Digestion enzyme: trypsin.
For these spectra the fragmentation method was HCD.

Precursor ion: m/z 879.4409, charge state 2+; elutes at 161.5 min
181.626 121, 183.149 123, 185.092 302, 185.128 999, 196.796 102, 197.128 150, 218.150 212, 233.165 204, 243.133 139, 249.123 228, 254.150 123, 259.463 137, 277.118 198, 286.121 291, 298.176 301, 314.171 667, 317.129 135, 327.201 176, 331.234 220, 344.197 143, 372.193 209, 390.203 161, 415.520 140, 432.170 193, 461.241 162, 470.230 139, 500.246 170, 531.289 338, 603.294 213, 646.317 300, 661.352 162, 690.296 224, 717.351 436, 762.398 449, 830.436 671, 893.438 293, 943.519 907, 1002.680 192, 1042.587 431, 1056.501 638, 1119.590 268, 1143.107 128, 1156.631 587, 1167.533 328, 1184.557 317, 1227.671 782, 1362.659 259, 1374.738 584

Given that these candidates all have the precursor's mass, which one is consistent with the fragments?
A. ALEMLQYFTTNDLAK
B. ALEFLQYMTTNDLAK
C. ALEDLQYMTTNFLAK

Answer B: ALEFLQYMTTNDLAK. The number of matched b and y ions is 6 for A, 10 for B and 4 for C.

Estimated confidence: almost certain, 99%
Peak annotations:
185.128,b2
314.171,b3
1056.501,y9
762.398,y7
1167.533,y10-NH3
1184.557,y10
893.438,y8
331.234,y3
218.150,y2
372.193,LEF-H2O internal
432.170,TTND internal
661.352,y6
461.241,b4
390.203,LEF internal